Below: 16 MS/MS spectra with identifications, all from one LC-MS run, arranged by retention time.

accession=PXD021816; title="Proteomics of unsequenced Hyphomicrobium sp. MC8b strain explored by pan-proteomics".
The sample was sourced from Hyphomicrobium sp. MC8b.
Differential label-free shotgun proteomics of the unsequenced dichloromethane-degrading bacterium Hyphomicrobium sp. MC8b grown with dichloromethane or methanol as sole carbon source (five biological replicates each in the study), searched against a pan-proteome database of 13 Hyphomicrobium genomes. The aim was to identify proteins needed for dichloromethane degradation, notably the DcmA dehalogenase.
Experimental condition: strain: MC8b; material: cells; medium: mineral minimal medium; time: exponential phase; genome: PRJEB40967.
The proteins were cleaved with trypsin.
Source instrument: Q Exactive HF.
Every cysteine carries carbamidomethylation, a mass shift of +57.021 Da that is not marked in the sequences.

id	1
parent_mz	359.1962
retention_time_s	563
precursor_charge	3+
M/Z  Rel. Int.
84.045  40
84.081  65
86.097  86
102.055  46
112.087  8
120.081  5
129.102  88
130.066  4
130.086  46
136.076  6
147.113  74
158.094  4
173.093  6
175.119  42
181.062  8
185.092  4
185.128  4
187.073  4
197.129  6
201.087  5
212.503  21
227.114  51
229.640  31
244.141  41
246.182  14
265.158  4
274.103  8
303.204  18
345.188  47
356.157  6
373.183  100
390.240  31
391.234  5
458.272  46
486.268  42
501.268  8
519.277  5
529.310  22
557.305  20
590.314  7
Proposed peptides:
* SREIAESGVK (prob. 99%)
Mass error: -0.2 ppm
Share of listed intensity explained: 87%
Bonds covered: 8 of 9
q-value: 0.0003
Marked peaks:
  147.11 y1
  246.18 y2
  303.20 y3
  390.24 y4
  519.28 y5
  590.31 y6
  244.14 b2
  373.18 b3
  486.27 b4
  557.31 b5
  129.10 y1-H2O
  130.09 y1-NH3
  501.27 y5-H2O
  227.11 b2-NH3
  356.16 b3-NH3
  345.19 a3
  458.27 a4
  529.31 a5
  173.09 internal AE-CO
  185.13 internal IA
  201.09 internal AE
  274.10 internal ESG
  84.05 immonium E-H2O
  84.08 immonium K-NH3
  86.10 immonium L/I
  102.06 immonium E
  112.09 immonium R-NH3

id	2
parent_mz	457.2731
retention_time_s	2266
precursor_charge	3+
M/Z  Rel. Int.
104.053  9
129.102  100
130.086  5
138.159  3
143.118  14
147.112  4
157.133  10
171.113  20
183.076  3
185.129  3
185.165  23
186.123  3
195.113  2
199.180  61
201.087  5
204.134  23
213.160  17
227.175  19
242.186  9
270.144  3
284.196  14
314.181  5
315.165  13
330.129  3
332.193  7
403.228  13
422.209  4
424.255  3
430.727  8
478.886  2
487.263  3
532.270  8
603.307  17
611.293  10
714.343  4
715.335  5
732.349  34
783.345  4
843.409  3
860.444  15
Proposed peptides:
* ILVALKEAEAQGK (prob. 99%)
Mass error: -0.1 ppm
Share of listed intensity explained: 91%
Bonds covered: 10 of 12
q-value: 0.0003
Marked peaks:
  147.11 y1
  204.13 y2
  332.19 y3
  403.23 y4
  532.27 y5
  603.31 y6
  732.35 y7
  860.44 y8
  430.73 y8++
  487.26 y9++
  227.18 b2
  129.10 y1-H2O
  130.09 y1-NH3
  186.12 y2-H2O
  314.18 y3-H2O
  315.17 y3-NH3
  714.34 y7-H2O
  422.21 y8-NH3++
  199.18 a2
  143.12 internal VA-CO
  157.13 internal AL-CO
  171.11 internal VA
  183.08 internal EA-H2O
  185.13 internal AL
  185.17 internal LV-CO
  201.09 internal EA
  213.16 internal LV
  242.19 internal LK
  284.20 internal LVA
  330.13 internal EAE

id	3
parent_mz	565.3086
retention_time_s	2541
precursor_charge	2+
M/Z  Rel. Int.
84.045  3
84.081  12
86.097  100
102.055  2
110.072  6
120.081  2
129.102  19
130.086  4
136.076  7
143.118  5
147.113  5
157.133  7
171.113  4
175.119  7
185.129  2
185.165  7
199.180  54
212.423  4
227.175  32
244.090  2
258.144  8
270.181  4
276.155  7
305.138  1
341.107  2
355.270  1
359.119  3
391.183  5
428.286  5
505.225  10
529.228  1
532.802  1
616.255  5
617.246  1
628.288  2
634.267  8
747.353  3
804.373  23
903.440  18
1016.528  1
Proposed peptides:
* ILVGLENDEK (prob. 99%)
Mass error: -0.0 ppm
Share of listed intensity explained: 86%
Bonds covered: 9 of 9
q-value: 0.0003
Marked peaks:
  147.11 y1
  276.16 y2
  391.18 y3
  505.23 y4
  634.27 y5
  747.35 y6
  804.37 y7
  903.44 y8
  1016.53 y9
  227.18 b2
  129.10 y1-H2O
  130.09 y1-NH3
  258.14 y2-H2O
  616.26 y5-H2O
  617.25 y5-NH3
  199.18 a2
  143.12 internal GL-CO
  171.11 internal GL
  244.09 internal EN
  270.18 internal LVG
  341.11 internal END-H2O
  359.12 internal END
  84.05 immonium E-H2O
  84.08 immonium K-NH3
  86.10 immonium L/I
  102.06 immonium E

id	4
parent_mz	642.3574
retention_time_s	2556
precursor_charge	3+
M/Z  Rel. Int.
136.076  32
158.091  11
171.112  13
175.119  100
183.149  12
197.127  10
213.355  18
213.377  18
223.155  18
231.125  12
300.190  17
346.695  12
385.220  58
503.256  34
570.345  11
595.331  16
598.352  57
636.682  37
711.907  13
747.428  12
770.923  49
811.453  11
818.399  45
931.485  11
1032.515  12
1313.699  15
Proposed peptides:
* RLDARPIATLSVEAQER (prob. 99%)
Mass error: +0.7 ppm
Share of listed intensity explained: 67%
Bonds covered: 8 of 16
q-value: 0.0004
Marked peaks:
  175.12 y1
  503.26 y4
  818.40 y7
  931.49 y8
  1313.70 y12
  770.92 y14++
  385.22 b3
  711.91 b13++
  747.43 b14++
  811.45 b15++
  158.09 y1-NH3
  595.33 b5-NH3
  346.70 b6-NH3++
  636.68 precursor-NH3+++
  300.19 internal LSV

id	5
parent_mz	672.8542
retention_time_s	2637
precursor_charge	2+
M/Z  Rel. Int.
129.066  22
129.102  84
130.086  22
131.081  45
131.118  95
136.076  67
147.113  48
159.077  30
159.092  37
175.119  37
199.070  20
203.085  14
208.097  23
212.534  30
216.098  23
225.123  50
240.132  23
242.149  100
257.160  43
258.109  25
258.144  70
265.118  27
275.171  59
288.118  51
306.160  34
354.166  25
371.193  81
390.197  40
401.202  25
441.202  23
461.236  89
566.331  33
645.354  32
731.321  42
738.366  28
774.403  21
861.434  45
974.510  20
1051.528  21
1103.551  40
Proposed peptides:
* IQELSEAIADQK (prob. 99%)
Mass error: +0.4 ppm
Share of listed intensity explained: 59%
Bonds covered: 9 of 11
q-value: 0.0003
Marked peaks:
  147.11 y1
  275.17 y2
  390.20 y3
  461.24 y4
  645.35 y6
  774.40 y7
  861.43 y8
  974.51 y9
  1103.55 y10
  242.15 b2
  371.19 b3
  129.10 y1-H2O
  130.09 y1-NH3
  257.16 y2-H2O
  258.14 y2-NH3
  225.12 b2-NH3
  354.17 b3-NH3
  258.11 internal QE
  288.12 internal SEA
  401.20 internal LSEA

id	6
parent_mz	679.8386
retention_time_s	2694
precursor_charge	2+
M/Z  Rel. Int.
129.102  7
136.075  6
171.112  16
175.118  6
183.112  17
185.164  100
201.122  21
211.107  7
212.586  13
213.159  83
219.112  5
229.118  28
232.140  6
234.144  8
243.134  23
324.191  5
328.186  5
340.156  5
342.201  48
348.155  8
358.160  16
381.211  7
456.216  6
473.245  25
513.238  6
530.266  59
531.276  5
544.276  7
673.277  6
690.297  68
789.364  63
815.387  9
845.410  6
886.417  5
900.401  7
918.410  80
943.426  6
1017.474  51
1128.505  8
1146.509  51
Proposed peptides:
* VLEVEVCGPGSGR (prob. 99%)
Mass error: -2.5 ppm
Share of listed intensity explained: 86%
Bonds covered: 9 of 12
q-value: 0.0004
Marked peaks:
  175.12 y1
  232.14 y2
  473.25 y5
  530.27 y6
  690.30 y7
  789.36 y8
  918.41 y9
  1017.47 y10
  1146.51 y11
  213.16 b2
  342.20 b3
  456.22 y5-NH3
  513.24 y6-NH3
  673.28 y7-NH3
  900.40 y9-H2O
  1128.51 y11-H2O
  324.19 b3-H2O
  185.16 a2
  201.12 internal EV-CO
  211.11 internal EV-H2O
  229.12 internal EV
  243.13 internal LE
  328.19 internal VEV
  358.16 internal EVE

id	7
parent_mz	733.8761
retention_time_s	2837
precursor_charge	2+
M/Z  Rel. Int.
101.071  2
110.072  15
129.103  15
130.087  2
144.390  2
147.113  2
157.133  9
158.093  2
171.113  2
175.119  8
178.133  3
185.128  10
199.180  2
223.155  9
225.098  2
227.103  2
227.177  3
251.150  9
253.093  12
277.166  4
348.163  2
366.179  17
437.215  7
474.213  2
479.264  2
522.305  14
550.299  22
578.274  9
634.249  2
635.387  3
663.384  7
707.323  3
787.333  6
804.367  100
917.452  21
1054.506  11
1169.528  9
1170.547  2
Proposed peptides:
* IAIDHLPEM[Oxidation]AGQR (prob. 99%)
Mass error: +2.0 ppm
Share of listed intensity explained: 88%
Bonds covered: 8 of 12
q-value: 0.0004
Marked peaks:
  175.12 y1
  578.27 y5
  707.32 y6
  804.37 y7
  917.45 y8
  1054.51 y9
  1169.53 y10
  185.13 b2
  550.30 b5
  663.38 b6
  158.09 y1-NH3
  787.33 y7-NH3
  157.13 a2
  522.31 a5
  635.39 a6
  223.16 internal HL-CO
  225.10 internal DH-CO
  227.10 internal PE
  251.15 internal HL
  253.09 internal DH
  366.18 internal IDH
  437.22 internal AIDH
  479.26 internal IDHL
  101.07 immonium Q
  110.07 immonium H

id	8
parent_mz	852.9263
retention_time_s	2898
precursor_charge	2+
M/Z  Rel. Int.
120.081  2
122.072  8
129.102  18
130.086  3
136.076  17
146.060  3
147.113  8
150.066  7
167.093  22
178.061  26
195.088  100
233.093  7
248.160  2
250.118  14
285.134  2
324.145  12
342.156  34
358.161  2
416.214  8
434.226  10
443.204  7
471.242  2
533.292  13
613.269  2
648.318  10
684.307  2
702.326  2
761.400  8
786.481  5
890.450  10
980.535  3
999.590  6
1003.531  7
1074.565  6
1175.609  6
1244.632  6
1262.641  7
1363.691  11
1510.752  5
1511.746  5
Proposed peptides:
* GHFTSTAIELDVEGTK (prob. 99%)
Mass error: +0.8 ppm
Share of listed intensity explained: 77%
Bonds covered: 13 of 15
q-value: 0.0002
Marked peaks:
  147.11 y1
  248.16 y2
  434.23 y4
  533.29 y5
  648.32 y6
  761.40 y7
  890.45 y8
  1003.53 y9
  1074.57 y10
  1175.61 y11
  1262.64 y12
  1363.69 y13
  1510.75 y14
  195.09 b2
  342.16 b3
  443.20 b4
  702.33 b7
  129.10 y1-H2O
  130.09 y1-NH3
  416.21 y4-H2O
  1244.63 y12-H2O
  324.15 b3-H2O
  613.27 b6-H2O
  684.31 b7-H2O
  167.09 a2
  285.13 internal HF
  358.16 internal ELD
  471.24 internal IELD
  120.08 immonium F
  1511.75 y14 13C

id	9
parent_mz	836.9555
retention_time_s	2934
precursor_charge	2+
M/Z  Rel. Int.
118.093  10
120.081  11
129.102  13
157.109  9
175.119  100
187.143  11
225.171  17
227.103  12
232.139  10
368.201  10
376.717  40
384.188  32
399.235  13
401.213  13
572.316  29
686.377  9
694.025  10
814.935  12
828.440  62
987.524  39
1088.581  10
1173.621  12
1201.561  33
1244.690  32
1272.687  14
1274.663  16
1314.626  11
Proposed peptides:
* RIESVTPSVGFVPER (prob. 90%)
Mass error: +1.2 ppm
Share of listed intensity explained: 65%
Bonds covered: 6 of 14
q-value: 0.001
Marked peaks:
  175.12 y1
  401.21 y3
  987.52 y9
  1088.58 y10
  1274.66 y12
  399.24 b3
  686.38 b6
  1173.62 b11
  1272.69 b12
  157.11 y1-H2O
  384.19 y3-NH3
  1244.69 a12
  828.44 precursor-NH3++
  227.10 internal PE
  120.08 immonium F

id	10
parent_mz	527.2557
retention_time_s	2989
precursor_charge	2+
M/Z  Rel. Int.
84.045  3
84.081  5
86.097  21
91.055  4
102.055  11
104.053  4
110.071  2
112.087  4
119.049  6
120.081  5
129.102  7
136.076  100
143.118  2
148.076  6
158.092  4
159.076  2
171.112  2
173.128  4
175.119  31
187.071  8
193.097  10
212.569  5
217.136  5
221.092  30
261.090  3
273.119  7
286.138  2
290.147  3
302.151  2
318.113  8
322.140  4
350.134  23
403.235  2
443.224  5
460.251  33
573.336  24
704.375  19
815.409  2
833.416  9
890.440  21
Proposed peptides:
* YGEMIGLDR (prob. 99%)
Mass error: +0.7 ppm
Share of listed intensity explained: 89%
Bonds covered: 7 of 8
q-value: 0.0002
Marked peaks:
  175.12 y1
  290.15 y2
  460.25 y4
  573.34 y5
  704.38 y6
  833.42 y7
  890.44 y8
  221.09 b2
  350.13 b3
  158.09 y1-NH3
  273.12 y2-NH3
  443.22 y4-NH3
  815.41 y7-H2O
  193.10 a2
  322.14 a3
  143.12 internal IG-CO
  159.08 internal GE-CO
  171.11 internal IG
  187.07 internal GE
  261.09 internal EM
  286.14 internal GLD
  302.15 internal MIG
  318.11 internal GEM
  84.05 immonium E-H2O
  86.10 immonium L/I
  102.06 immonium E
  104.05 immonium M
  112.09 immonium R-NH3
  136.08 immonium Y

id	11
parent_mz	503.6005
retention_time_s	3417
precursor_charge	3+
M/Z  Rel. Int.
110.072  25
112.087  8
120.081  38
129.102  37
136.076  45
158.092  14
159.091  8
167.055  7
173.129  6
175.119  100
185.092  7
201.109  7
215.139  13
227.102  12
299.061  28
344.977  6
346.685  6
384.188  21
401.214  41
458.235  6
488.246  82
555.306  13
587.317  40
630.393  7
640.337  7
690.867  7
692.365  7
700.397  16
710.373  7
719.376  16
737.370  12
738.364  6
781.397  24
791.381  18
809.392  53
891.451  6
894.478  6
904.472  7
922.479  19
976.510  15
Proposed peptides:
* AGTFRFELVSPER (prob. 99%)
Mass error: +0.9 ppm
Share of listed intensity explained: 70%
Bonds covered: 9 of 12
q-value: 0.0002
Marked peaks:
  175.12 y1
  401.21 y3
  201.11 y3++
  488.25 y4
  587.32 y5
  700.40 y6
  976.51 y8
  640.34 y10++
  690.87 y11++
  719.38 y12++
  809.39 b7
  922.48 b8
  158.09 y1-NH3
  384.19 y3-NH3
  710.37 y12-H2O++
  791.38 b7-H2O
  904.47 b8-H2O
  781.40 a7
  894.48 a8
  185.09 internal SP
  227.10 internal PE
  112.09 immonium R-NH3
  120.08 immonium F

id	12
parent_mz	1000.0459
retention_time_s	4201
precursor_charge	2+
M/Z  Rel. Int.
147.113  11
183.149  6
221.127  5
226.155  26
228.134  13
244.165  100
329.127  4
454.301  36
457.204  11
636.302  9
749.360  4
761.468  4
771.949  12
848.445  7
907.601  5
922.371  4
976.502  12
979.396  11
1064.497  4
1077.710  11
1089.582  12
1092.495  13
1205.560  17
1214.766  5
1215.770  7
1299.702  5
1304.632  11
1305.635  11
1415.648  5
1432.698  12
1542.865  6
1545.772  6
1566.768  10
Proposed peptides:
* LNNDPACHGILVQLPLPK (prob. 99%)
Mass error: +2.6 ppm
Share of listed intensity explained: 82%
Bonds covered: 12 of 17
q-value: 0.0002
Marked peaks:
  147.11 y1
  244.17 y2
  454.30 y4
  907.60 y8
  1077.71 y10
  1214.77 y11
  1542.87 y14
  771.95 y14++
  228.13 b2
  457.20 b4
  922.37 b8
  979.40 b9
  1092.50 b10
  1205.56 b11
  1304.63 b12
  1432.70 b13
  1545.77 b14
  226.16 y2-H2O
  1415.65 b13-NH3
  1064.50 a10
  329.13 internal PAC
  1215.77 y11 13C
  1305.64 b12 13C

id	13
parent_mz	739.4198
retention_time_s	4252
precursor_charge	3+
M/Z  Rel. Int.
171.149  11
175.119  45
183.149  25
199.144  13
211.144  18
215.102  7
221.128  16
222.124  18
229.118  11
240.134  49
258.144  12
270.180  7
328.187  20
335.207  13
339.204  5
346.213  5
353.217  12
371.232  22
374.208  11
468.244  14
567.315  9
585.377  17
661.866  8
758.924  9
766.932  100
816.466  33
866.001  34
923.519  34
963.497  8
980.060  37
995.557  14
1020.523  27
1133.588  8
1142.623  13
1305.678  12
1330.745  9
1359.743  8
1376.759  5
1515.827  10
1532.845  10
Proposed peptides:
* EKLDVVPLYFAAERPTIVR (prob. 90%)
Mass error: +0.5 ppm
Share of listed intensity explained: 81%
Bonds covered: 8 of 18
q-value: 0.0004
Marked peaks:
  175.12 y1
  585.38 y5
  661.87 y11++
  1532.85 y13
  766.93 y13++
  816.47 y14++
  866.00 y15++
  923.52 y16++
  980.06 y17++
  258.14 b2
  371.23 b3
  995.56 y9-NH3
  1142.62 y10-NH3
  1305.68 y11-NH3
  1515.83 y13-NH3
  240.13 b2-H2O
  353.22 b3-H2O
  468.24 b4-H2O
  567.32 b5-H2O
  171.15 internal VV-CO
  183.15 internal PL-CO
  199.14 internal VV
  211.14 internal PL
  215.10 internal DV
  229.12 internal LD
  328.19 internal LDV
  374.21 internal PLY

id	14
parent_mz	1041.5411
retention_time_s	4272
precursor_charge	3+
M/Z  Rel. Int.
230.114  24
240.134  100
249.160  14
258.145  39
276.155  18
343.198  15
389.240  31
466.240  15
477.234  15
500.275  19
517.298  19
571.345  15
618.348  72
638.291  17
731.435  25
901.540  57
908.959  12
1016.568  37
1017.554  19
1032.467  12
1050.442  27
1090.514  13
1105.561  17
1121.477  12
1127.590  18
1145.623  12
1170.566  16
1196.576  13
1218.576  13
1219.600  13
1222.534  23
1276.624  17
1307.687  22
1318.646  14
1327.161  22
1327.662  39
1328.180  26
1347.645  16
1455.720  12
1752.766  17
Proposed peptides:
* IVEKTNVEVRDFEQQYQDGLITQLEK (prob. 99%)
Mass error: +2.7 ppm
Share of listed intensity explained: 60%
Bonds covered: 13 of 25
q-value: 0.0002
Marked peaks:
  276.16 y2
  389.24 y3
  517.30 y4
  618.35 y5
  731.44 y6
  901.54 y8
  1016.57 y9
  1307.69 y11
  1105.56 y18++
  1219.60 y20++
  1276.62 y21++
  1327.16 y22++
  1455.72 y24++
  571.35 b5
  343.20 b6++
  1196.58 b20++
  258.15 y2-H2O
  500.28 y4-NH3
  1127.59 y10-NH3
  1318.65 y22-NH3++
  230.11 internal TQ
  1327.66 y22++ 13C

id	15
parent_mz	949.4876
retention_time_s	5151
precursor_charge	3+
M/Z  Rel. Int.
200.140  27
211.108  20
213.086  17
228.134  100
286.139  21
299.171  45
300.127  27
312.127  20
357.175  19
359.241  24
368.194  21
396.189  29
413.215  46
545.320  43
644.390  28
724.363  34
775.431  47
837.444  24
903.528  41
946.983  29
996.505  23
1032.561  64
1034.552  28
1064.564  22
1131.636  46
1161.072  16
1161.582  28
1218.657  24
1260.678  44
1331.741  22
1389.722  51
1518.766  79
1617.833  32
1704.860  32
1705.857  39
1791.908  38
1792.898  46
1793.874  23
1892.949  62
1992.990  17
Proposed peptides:
* INANIGNSAVTSSVEEEVEKMVWAIR (prob. 99%)
Mass error: +4.6 ppm
Share of listed intensity explained: 77%
Bonds covered: 19 of 25
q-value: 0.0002
Marked peaks:
  359.24 y3
  545.32 y4
  644.39 y5
  775.43 y6
  903.53 y7
  1032.56 y8
  1131.64 y9
  1260.68 y10
  1389.72 y11
  1518.77 y12
  1617.83 y13
  1704.86 y14
  1791.91 y15
  1892.95 y16
  946.98 y16++
  996.51 y17++
  1161.07 y21++
  228.13 b2
  299.17 b3
  413.22 b4
  211.11 b2-NH3
  396.19 b4-NH3
  200.14 a2
  1161.58 y21++ 13C
  1705.86 y14 13C
  1792.90 y15 13C

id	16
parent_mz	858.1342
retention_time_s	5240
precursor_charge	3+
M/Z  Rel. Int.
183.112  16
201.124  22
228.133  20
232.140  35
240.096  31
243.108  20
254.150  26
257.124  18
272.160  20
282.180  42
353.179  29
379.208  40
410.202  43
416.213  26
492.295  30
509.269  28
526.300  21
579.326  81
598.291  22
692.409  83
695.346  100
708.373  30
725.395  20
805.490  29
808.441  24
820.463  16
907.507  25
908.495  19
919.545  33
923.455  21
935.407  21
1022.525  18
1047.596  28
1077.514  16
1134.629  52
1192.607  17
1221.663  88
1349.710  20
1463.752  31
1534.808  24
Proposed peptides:
* QQLGVQALSIANQSSQNILSLFRG (prob. 99%)
Mass error: +1.5 ppm
Share of listed intensity explained: 76%
Bonds covered: 16 of 23
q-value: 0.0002
Marked peaks:
  232.14 y2
  379.21 y3
  492.30 y4
  579.33 y5
  692.41 y6
  805.49 y7
  919.55 y8
  1047.60 y9
  1134.63 y10
  1221.66 y11
  1349.71 y12
  1463.75 y13
  1534.81 y14
  257.12 b2
  526.30 b5
  725.40 b7
  240.10 b2-NH3
  353.18 b3-NH3
  410.20 b4-NH3
  509.27 b5-NH3
  708.37 b7-NH3
  820.46 b8-H2O
  907.51 b9-H2O
  908.50 b9-NH3
  183.11 internal LS-H2O
  201.12 internal LS
  228.13 internal VQ
  243.11 internal NQ
  254.15 internal ALS-H2O
  272.16 internal ALS